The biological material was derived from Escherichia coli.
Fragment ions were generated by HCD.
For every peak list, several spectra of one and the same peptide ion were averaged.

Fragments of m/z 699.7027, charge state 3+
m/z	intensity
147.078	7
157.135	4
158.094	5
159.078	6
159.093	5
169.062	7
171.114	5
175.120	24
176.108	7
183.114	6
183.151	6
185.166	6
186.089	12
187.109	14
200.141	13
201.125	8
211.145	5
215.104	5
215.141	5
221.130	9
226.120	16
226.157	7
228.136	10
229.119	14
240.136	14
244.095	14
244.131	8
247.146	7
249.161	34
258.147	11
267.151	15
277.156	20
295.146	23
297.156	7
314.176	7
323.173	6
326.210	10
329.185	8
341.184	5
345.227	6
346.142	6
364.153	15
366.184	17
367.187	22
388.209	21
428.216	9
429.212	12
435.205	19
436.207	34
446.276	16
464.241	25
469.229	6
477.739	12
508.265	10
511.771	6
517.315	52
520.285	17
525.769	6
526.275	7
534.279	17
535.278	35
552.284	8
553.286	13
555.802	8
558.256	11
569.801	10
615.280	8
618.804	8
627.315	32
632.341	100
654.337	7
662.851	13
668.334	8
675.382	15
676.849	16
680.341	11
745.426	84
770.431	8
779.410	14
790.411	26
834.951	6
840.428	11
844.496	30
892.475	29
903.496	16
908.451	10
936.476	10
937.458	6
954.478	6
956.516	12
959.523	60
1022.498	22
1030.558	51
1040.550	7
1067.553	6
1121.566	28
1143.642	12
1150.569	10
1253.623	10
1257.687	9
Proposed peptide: ANKDEGPKNIADVLDATVAR (99%)
PTMs: none
Molecular formula: C88H149N27O32
Calculated mass: 2096.0862 Da
Share of listed intensity explained: 55%
Backbone bonds with an ion: 16 of 19
Residues whose order the peaks leave open: A1-N2, P7-K8, V18-A19
Peak annotations: 175.120 is y1 +R, 345.227 is y3 +VA, 446.276 is y4 +T, 517.315 is y5 +A, 632.341 is y6 +D, 745.426 is y7 +L, 844.496 is y8 +V, 959.523 is y9 +D, 1030.558 is y10 +A, 1143.642 is y11 +I, 1257.687 is y12 +N, 770.431 is y15++ +GPK, 834.951 is y16++ +E, 892.475 is y17++ +D, 956.516 is y18++ +K, 186.089 is b2 +AN, 429.212 is b4 +KD, 558.256 is b5 +E, 615.280 is b6 +G, 840.428 is b8 +PK, 954.478 is b9 +N, 477.739 is b9++, 1067.553 is b10 +I, 534.279 is b10++, 569.801 is b11++ +A, 1253.623 is b12 +D, 627.315 is b12++, 676.849 is b13++ +V, 169.062 is b2-NH3, 297.156 is b3-NH3, 469.229 is b9-NH3++, 525.769 is b10-NH3++, 1121.566 is b11-NH3, 618.804 is b12-NH3++, 668.334 is b13-NH3++, 158.094 is a2, 171.114 is VA internal, 183.114 is TV-H2O internal, 187.109 is DV-CO internal, 200.141 is NI-CO internal, 201.125 is TV internal, 215.104 is DV internal, 226.157 is PK internal, 228.136 is NI internal, 229.119 is LD internal, 244.131 is KD internal, 526.275 is b10-NH3++ isotope